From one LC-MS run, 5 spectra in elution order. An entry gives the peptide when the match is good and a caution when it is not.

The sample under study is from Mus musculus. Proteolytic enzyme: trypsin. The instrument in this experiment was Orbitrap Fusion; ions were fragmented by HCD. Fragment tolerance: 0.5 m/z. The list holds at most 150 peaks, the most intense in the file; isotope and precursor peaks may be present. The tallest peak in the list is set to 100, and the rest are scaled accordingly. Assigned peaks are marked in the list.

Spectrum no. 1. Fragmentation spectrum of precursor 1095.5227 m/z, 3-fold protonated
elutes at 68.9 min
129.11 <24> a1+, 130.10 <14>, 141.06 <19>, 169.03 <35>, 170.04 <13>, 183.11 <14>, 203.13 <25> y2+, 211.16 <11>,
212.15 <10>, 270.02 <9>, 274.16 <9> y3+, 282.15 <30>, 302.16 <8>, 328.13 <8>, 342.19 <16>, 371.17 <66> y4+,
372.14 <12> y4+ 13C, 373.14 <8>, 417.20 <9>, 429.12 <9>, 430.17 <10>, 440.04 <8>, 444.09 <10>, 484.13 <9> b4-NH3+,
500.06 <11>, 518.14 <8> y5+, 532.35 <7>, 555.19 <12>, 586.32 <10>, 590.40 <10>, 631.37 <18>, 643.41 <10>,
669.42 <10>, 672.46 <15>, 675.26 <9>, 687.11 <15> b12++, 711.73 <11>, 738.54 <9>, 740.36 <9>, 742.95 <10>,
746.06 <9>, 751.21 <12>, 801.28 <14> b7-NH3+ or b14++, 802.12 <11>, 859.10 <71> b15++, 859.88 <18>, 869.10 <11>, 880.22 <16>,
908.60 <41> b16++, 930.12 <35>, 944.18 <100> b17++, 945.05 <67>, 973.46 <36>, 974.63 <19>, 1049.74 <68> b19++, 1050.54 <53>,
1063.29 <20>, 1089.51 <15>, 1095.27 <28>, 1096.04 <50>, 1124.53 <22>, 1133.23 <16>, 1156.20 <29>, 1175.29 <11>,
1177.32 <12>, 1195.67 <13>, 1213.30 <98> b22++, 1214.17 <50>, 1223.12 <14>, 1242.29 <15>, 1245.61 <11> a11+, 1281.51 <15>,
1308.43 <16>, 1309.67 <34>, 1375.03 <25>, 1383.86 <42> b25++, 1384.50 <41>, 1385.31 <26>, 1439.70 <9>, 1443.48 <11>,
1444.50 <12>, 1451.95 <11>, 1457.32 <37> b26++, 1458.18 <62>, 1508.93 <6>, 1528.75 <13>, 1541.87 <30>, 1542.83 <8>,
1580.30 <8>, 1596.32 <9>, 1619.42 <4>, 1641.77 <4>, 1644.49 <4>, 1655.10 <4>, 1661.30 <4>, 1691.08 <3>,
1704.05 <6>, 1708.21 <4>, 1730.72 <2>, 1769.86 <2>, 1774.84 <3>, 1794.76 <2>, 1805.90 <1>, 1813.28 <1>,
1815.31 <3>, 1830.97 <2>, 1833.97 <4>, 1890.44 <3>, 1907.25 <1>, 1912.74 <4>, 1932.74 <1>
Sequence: RTENYGPRAEVVTQDVAPNPDDPEDFPALA selected as M+1 [85%]; alternatively anything else [15%]

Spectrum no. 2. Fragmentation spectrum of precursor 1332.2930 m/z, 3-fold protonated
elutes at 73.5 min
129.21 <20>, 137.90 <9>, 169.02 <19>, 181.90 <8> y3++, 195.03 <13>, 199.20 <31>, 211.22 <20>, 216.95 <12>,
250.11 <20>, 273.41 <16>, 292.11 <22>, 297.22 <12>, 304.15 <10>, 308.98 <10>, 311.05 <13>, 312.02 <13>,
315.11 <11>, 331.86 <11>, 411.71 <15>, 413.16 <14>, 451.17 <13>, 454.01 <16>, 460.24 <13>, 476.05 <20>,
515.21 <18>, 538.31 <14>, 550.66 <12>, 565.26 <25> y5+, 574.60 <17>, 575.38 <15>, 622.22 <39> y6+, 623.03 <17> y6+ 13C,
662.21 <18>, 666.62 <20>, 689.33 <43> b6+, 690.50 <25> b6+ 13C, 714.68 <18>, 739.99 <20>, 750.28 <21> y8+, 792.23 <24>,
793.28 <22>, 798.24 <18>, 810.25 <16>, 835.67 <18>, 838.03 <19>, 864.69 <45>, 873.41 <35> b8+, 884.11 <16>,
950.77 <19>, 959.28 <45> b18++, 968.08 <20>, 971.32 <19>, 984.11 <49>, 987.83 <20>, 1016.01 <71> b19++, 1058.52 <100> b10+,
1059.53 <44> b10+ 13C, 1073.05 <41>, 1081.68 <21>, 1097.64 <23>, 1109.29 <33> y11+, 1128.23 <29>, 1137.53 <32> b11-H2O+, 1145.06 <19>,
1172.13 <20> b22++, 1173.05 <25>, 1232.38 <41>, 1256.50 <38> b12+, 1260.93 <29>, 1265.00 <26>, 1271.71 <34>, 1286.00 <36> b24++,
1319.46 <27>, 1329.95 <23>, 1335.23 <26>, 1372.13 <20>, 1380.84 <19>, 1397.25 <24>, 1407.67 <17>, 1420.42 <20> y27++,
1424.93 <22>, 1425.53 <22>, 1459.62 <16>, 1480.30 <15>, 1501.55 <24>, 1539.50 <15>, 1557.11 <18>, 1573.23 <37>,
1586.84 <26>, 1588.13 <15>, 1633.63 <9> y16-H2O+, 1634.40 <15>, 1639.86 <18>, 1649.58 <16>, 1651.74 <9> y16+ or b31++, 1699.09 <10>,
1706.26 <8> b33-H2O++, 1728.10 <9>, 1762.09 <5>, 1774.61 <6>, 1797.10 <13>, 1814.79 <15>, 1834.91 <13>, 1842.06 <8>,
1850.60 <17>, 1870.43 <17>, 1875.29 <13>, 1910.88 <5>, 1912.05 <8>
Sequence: DGRFVNPSGQPTPYATTQLIQANLSNNMNNGAGDSSEK selected as M+1 [85%]; alternatively anything else [15%]

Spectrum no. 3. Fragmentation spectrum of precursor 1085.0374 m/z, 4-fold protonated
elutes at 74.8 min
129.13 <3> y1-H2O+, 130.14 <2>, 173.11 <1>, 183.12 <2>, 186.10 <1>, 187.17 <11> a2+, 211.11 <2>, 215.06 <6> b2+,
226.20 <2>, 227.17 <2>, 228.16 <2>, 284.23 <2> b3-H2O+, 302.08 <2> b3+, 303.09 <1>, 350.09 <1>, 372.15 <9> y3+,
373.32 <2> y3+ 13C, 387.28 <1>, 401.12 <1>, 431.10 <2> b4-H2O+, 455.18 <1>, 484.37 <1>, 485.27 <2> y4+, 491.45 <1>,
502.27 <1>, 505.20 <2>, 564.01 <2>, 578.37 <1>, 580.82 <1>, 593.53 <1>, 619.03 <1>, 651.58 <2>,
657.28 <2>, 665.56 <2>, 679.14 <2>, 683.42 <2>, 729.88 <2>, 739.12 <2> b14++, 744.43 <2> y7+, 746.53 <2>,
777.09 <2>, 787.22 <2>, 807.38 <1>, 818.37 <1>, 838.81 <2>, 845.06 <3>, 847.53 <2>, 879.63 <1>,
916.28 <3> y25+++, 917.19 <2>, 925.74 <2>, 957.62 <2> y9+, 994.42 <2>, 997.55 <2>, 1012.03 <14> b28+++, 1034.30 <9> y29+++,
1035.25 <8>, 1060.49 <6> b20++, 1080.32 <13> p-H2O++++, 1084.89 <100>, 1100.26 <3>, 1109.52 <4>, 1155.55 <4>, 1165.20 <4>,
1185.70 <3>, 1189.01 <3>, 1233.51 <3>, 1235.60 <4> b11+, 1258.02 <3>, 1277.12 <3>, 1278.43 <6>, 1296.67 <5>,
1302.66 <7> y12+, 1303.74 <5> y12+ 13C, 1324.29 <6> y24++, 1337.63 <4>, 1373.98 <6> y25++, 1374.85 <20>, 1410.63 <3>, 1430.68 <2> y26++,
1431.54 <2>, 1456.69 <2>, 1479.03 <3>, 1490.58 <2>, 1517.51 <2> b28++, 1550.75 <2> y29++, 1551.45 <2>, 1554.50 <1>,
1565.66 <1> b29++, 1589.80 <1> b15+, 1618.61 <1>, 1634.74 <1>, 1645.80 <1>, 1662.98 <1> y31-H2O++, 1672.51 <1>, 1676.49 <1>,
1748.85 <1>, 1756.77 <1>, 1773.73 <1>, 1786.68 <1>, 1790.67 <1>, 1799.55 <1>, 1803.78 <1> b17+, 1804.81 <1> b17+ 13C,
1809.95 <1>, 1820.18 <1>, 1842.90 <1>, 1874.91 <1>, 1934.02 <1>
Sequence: TLSFDTSKLNQPGSIVDEGEHSFGRQSDPFTNVTASLPQK selected as M+2 [85%]; alternatively anything else [15%]

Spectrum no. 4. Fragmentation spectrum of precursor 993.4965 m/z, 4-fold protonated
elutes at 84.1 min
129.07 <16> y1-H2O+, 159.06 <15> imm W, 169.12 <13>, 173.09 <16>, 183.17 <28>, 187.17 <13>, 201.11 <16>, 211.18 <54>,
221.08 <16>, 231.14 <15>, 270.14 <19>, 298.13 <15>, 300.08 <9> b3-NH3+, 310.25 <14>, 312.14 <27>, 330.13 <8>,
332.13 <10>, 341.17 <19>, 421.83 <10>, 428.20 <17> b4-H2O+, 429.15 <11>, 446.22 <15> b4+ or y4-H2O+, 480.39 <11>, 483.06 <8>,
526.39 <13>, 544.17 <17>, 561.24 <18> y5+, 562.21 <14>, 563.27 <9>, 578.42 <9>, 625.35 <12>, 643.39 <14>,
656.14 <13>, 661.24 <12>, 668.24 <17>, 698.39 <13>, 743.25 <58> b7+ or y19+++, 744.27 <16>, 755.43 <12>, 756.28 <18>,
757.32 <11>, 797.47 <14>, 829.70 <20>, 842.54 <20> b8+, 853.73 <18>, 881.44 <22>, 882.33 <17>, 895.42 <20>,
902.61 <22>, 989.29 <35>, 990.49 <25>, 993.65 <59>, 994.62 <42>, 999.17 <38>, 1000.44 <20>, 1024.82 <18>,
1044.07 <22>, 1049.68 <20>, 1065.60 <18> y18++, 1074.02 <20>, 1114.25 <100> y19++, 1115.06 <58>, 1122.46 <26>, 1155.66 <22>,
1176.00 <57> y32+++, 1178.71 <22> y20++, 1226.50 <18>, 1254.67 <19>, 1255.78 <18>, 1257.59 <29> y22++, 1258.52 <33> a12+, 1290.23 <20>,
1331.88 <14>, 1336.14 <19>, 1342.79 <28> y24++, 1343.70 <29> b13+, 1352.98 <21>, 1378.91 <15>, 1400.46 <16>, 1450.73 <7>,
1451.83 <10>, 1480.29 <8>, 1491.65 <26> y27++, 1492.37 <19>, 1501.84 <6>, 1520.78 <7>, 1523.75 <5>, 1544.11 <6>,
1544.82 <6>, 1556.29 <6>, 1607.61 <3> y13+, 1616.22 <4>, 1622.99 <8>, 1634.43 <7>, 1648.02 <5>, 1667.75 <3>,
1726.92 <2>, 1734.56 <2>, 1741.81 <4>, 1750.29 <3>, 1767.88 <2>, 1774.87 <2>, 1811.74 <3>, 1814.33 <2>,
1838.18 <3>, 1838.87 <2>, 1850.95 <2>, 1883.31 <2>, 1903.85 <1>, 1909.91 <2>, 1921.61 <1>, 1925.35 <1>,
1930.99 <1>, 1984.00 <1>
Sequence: QSTEPSIVM[+15.9949]PSIGLSAEPPAPKEPKDWFIEMPTESK selected as M+1 [75%]; alternatively anything else [25%]

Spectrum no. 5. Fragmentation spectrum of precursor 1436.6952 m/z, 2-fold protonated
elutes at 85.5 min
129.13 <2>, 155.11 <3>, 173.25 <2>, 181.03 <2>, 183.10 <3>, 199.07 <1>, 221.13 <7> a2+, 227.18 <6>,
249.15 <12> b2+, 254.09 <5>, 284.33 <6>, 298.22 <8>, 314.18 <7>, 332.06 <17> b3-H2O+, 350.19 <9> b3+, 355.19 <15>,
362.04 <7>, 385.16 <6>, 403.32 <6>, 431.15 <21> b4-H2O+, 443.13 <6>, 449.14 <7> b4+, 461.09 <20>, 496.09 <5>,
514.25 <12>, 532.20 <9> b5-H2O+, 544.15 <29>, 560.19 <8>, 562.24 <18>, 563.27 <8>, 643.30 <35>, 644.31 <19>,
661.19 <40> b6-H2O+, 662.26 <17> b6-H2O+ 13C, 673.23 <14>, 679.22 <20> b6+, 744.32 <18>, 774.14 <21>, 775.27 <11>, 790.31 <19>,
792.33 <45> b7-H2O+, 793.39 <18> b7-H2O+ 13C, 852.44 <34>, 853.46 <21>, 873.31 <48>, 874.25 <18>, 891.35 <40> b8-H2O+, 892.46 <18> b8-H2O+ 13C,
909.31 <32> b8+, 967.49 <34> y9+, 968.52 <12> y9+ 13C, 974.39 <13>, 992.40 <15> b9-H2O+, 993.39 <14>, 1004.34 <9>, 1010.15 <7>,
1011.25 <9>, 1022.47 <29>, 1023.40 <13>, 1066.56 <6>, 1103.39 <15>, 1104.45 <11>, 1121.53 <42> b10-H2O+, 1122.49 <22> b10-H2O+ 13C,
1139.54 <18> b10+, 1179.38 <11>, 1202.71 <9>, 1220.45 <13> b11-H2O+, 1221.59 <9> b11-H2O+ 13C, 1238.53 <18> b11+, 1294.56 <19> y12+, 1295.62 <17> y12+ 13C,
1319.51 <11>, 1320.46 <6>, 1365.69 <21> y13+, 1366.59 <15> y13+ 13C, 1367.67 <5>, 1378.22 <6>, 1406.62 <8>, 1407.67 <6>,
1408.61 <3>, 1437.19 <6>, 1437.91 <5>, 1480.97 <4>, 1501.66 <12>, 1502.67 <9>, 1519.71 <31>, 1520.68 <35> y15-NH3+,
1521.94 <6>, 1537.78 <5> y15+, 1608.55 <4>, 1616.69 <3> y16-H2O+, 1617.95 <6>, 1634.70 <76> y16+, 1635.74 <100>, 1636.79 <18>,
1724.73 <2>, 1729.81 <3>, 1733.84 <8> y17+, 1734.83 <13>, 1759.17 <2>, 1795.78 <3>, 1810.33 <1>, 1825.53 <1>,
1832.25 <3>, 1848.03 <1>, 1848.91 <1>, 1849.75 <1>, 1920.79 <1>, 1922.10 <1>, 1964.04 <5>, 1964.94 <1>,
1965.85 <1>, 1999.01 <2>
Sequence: TFTVTEMVTEVPGDAPTEPEKPEASIP [99%]
Peptide ends: one end was not made by the enzyme